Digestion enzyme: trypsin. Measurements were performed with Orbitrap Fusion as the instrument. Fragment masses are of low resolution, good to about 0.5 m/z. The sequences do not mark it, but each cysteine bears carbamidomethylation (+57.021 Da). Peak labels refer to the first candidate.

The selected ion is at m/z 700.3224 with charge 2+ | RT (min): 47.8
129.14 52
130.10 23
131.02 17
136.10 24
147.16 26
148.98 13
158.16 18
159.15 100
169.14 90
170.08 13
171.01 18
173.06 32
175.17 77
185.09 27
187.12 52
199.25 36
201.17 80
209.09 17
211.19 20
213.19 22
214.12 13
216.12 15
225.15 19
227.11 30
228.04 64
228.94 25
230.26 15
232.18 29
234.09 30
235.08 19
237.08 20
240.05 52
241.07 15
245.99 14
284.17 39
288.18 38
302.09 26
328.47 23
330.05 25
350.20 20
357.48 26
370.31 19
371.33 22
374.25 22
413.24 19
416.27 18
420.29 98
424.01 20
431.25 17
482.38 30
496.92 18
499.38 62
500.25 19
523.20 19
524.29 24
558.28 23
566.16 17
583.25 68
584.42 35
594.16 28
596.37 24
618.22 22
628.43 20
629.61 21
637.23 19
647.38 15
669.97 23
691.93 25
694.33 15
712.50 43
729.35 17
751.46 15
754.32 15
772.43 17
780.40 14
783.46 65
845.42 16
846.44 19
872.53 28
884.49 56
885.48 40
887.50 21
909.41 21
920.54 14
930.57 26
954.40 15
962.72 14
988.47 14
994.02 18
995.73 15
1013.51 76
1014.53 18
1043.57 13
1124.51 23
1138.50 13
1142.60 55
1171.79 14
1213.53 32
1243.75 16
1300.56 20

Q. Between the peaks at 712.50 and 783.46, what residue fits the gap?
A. The residue mass of alanine (A) is 71.04, which matches the gap of 70.96.

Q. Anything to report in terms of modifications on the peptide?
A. None.

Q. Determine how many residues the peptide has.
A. 12 amino acid residues.

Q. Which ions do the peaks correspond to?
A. y(1) (147.16); y(2) (234.09); y(3) (420.29); y(4) (583.25); y(5) (712.50); y(6) (783.46); y(7) (884.49); y(8) (1013.51); y(9) (1142.60); y(10) (1213.53); y(11) (1300.56); b(2) (187.12); y(1)-H2O (129.14); y(5)-H2O (694.33); y(9)-H2O (1124.51); b(2)-H2O (169.14); a(3) (230.26); immonium Y (136.10); y(4) 13C (584.42); y(7) 13C (885.48); y(8) 13C (1014.53)

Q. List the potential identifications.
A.
- VSAEETAEYWSK - confident, 99%